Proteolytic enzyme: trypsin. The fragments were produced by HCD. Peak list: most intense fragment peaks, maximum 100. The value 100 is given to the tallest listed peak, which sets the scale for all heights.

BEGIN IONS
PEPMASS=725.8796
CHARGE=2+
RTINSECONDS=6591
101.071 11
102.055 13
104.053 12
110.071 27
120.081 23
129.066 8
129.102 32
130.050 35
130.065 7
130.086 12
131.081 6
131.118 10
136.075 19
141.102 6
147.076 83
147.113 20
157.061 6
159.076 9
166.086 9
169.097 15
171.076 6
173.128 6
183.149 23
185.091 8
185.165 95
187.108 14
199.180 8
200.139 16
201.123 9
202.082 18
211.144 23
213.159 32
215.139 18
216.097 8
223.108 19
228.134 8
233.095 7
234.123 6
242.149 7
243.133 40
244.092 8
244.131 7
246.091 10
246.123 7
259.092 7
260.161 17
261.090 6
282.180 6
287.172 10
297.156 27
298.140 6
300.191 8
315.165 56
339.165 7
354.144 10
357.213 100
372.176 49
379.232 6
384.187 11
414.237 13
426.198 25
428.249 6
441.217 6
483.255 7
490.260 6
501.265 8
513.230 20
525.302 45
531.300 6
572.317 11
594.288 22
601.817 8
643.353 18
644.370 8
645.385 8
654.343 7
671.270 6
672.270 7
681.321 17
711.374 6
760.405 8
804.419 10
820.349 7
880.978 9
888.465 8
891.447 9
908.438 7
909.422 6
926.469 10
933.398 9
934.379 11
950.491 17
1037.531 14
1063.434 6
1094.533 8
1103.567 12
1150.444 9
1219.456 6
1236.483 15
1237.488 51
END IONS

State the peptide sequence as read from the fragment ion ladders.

The precursor, m/z 725.8796 with charge state 2+, has neutral mass 1449.745 Da.

For the y series, read from the C-terminus and start from water plus a proton (19.018):
y1 147.076: +128.058 = Q
y2 260.161: +113.085 = L/I
y3 357.213: +97.052 = P
y4 428.249: +71.036 = A
y5 525.302: +97.053 = P
y6 654.343: +129.041 = E
y(n) 950.491: +296.148 = residues left unassigned
y(n) 1037.531: +87.040 = S
Last y ion to MH+: 413.22 = residues left unassigned

The b-ion series, read from the N-terminus, with a start of 1.007 (one proton):
b2 202.082: +201.075 = a gap, perhaps N + S
b3 315.165: +113.083 = L/I
b4 414.237: +99.072 = V
b5 501.265: +87.028 = S
b(n) 1094.533: +593.268 = residues left unassigned
Final b -> MH+ less water: 338.21 = residues left unassigned

Together the steps give <gap 201.075>LVS<gap 296.148>EPAPLQ, with each open stretch written as its mass. Read L as L or I.

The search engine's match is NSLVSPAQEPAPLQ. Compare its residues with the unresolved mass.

Gap 201.075 -> NS (201.075)
Gap 296.148 -> PAQ (296.148)
Whole peptide: calculated 1449.746 Da, measured 1449.745.

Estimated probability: 99%
Interpreted peaks: 101.071 Q immonium; 102.055 E immonium; 129.066 y1-H2O; 130.050 y1-NH3; 147.076 y1; 202.082 b2; 242.149 y2-H2O; 243.133 y2-NH3; 260.161 y2; 282.180 internal APL; 287.172 a3; 297.156 b3-H2O; 298.140 b3-NH3; 300.191 internal SLV; 315.165 b3; 357.213 y3; 379.232 internal PAPL; 384.187 internal SPAQ; 414.237 b4; 426.198 internal PAQE; 428.249 y4; 483.255 b5-H2O; 501.265 b5; 525.302 y5; 594.288 internal PAQEPA; 654.343 y6; 908.438 b9-H2O; 909.422 b9-NH3; 950.491 y9; 1037.531 y10; 1094.533 b11